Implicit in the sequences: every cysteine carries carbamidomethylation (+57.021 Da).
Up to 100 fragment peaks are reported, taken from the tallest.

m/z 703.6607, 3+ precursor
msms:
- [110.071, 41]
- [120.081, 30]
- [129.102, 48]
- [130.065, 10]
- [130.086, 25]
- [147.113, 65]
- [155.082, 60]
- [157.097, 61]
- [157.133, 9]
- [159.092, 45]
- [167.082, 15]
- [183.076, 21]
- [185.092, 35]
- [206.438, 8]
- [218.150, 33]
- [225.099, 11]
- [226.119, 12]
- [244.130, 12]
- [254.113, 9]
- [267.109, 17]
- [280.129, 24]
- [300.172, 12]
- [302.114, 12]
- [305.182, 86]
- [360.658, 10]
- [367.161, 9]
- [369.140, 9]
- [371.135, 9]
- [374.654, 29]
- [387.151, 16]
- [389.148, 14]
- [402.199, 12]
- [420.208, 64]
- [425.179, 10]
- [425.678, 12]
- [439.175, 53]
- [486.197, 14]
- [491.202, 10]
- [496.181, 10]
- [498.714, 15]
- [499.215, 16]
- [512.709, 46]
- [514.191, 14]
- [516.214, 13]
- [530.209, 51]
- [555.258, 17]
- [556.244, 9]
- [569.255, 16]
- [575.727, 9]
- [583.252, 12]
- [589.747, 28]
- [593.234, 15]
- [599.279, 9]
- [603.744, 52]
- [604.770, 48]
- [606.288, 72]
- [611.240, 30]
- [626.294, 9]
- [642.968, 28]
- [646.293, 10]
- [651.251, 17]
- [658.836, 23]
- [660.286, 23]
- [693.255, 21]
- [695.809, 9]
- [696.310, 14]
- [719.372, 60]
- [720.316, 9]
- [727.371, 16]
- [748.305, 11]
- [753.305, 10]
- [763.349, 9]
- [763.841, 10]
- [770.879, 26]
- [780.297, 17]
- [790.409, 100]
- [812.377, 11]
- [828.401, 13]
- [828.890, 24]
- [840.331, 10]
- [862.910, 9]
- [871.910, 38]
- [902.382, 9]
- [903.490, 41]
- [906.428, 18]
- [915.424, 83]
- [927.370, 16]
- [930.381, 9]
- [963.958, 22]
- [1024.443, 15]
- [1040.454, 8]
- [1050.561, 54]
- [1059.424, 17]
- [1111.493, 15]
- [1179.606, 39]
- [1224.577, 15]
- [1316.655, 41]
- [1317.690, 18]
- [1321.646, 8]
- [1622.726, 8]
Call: (pyro)-QAPSSDSHHEFLALWDSAK (confident)
PTMs: cyclisation to pyroglutamate on the N-terminus
Theoretical neutral mass: 2107.9599 Da
Cleavages seen: 17 of 18
Organism: Homo sapiens
Neutral mass: 2107.960 Da
Order taken from the database: Q1-A2
Explained peaks:
110.071,imm H
120.081,imm F
129.102,y1-H2O
130.086,y1-NH3
147.113,y1
155.082,a2
157.097,int PS-CO
159.092,imm W
167.082,int PS-H2O
183.076,b2
185.092,int PS
218.150,y2
225.099,int SH
267.109,int HE
280.129,b3
300.172,int LW
302.114,int WD
305.182,y3
367.161,b4
371.135,int WDS-H2O
387.151,int PSSD
389.148,int WDS
402.199,y4-H2O
420.208,y4
491.202,int SHHE
530.209,b10++
603.744,b11++
606.288,y5
611.240,int PSSDSH
642.968,y17+++
658.836,y11++
660.286,b12++
695.809,b13++
696.310,b13++ M+1
719.372,y6
727.371,y12++
770.879,y13++
790.409,y7
828.401,y14++
862.910,y15-H2O++
871.910,y15++
903.490,y8
906.428,y16-H2O++
915.424,y16++
963.958,y17++
1050.561,y9
1179.606,y10
1316.655,y11

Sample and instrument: The specimen is from Homo sapiens. Experimental condition: clinical group: histologically normal; time: adult; material: CD8+ T cells; extract: SDS-PAGE gel protein fractionation; method: gel fractionation, LTQ Orbitrap Elite; fraction: 18. The proteins had been digested by trypsin. Fragmentation was carried out by HCD.